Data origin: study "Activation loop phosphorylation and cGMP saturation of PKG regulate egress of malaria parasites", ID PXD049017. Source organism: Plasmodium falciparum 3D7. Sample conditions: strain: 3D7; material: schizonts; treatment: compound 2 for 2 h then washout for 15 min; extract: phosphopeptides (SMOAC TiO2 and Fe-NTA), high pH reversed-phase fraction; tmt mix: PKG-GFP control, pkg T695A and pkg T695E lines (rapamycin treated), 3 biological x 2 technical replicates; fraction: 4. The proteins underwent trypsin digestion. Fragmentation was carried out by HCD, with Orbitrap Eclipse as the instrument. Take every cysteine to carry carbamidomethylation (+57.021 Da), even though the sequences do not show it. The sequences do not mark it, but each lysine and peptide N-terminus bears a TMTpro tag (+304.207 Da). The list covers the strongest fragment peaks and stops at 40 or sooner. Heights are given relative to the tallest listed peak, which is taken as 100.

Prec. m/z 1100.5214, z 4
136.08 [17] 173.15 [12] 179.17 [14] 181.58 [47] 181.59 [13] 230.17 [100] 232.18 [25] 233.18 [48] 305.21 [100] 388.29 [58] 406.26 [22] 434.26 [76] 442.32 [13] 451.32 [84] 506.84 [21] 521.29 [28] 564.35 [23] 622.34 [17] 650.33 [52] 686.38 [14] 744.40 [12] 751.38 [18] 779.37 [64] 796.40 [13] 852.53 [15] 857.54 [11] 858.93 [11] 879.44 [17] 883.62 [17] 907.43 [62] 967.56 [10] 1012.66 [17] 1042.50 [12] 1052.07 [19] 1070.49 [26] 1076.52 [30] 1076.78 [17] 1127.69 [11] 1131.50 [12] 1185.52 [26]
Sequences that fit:
- ESEEQYDS[Phospho]DDDNDKLVLNDDEDDEKK - 0.90
Chemical formula: C156[13C]28H289N36[15N]8O76P | Precursor error: +0.5 ppm | Explained intensity: 61% | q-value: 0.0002 | Organism: Plasmodium falciparum | Precursor neutral mass: 4398.056 Da | Residues the ladder does not order: S8-D20, E21-D22
Interpreted peaks:
- Y immonium, 136.08
- whole tag, 305.21
- a(1), 406.26
- b(1), 434.26
- y(2)++, 442.32
- y(1), 451.32
- y(3)++, 506.84
- b(2), 521.29
- y(4)++, 564.35
- a(3), 622.34
- b(3), 650.33
- y(6)++, 686.38
- a(4), 751.38
- b(4), 779.37
- a(5), 879.44
- y(2), 883.62
- b(5), 907.43
- y(3), 1012.66
- a(6), 1042.50
- b(6), 1070.49
- y(4), 1127.69
- b(7), 1185.52